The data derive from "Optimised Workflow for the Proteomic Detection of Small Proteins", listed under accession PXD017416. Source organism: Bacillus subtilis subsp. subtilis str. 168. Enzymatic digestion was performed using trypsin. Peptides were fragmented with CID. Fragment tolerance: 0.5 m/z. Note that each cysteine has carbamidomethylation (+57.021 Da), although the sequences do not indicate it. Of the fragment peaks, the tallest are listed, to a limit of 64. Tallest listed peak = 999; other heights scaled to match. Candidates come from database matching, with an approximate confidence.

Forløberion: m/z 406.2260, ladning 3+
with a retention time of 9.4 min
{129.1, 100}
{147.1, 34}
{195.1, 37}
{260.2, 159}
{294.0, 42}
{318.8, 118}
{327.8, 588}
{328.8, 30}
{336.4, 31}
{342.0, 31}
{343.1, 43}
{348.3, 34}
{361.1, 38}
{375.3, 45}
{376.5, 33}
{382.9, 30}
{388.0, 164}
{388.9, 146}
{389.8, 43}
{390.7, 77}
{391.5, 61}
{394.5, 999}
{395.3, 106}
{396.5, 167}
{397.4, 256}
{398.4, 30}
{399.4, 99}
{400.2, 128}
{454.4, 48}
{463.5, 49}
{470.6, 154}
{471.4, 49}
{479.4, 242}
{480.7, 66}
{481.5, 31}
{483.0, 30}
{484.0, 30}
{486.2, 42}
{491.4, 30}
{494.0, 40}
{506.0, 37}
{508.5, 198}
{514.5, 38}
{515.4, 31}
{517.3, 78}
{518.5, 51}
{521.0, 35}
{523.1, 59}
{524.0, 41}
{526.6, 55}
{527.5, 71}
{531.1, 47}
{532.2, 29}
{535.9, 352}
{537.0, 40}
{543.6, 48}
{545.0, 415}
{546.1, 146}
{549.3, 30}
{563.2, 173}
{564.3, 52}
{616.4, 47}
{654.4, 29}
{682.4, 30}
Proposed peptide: KYGVDHKEIK
ID confidence: near certain, 99%
Modified residues: none
Theoretical neutral mass: 1215.6612 Da
Precursor mass error: -4.1 ppm
Explained intensity: 40%
Bond coverage: 5 of 9
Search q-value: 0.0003
Order taken from the database: Y2-D5, K7-E8
Identified fragments:
327.8  y5^2+
545.0  y9^2+
535.9  b9^2+
479.4  b8^2+
563.2  b5
260.2  y2
470.6  b8-H2O^2+ or b8-NH3^2+
400.2  p-H2O^3+
318.8  y5-H2O^2+
129.1  y1-H2O
517.3  y4
564.3  b5 M+1
147.1  y1
654.4  y5